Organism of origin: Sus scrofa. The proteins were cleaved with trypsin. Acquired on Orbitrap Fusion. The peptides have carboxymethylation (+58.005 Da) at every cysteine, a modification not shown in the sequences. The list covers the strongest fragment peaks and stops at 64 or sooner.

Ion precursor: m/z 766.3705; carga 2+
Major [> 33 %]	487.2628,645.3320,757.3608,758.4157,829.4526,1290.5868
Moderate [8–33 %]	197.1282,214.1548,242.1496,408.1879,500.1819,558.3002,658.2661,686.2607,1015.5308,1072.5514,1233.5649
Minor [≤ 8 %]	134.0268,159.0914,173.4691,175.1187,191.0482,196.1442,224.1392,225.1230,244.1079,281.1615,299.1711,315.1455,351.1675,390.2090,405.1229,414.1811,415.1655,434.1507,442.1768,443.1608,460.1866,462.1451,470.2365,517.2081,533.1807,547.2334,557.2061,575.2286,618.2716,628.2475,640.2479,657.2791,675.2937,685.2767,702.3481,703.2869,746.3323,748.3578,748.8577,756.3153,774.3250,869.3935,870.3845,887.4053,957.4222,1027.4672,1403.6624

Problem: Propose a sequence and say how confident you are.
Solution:
1. QLGCGWAISAPGSAR | secure

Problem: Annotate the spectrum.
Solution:
y7	645.33
parent-H2O²⁺	757.36
y9	829.45
y8	758.42
y5	487.26
y13	1290.59
y11	1072.55
b6-NH3	686.26
y6	558.30
a2	214.15
y10	1015.53
b5-NH3	500.18
b2	242.15
y12	1233.56
b3	299.17
imm(W)	159.09
b6	703.29
b7	774.33
b2-NH3	225.12
b8-NH3	870.38
y5-NH3	470.24
a6	675.29
b2-H2O	224.14
b4-NH3	443.16
b7-H2O	756.32
b8-H2O	869.39
b8	887.41
y1	175.12
b6-H2O	685.28
b4-H2O	442.18
GW internal	244.11
b5	517.21
b4	460.19
b10-H2O	1027.47
a7	746.33
GCGW internal	462.15
GWA internal	315.15
CGW internal	405.12
y4	390.21
b3-H2O	281.16
b9-NH3	957.42
y14	1403.66

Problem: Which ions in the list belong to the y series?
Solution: y1, y4, y5, y6, y7, y8, y9, y10, y11, y12, y13 and y14.

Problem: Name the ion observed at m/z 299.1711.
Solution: The peak at m/z 299.1711 belongs to b3, i.e. the first 3 residues (QLG), charge 1+.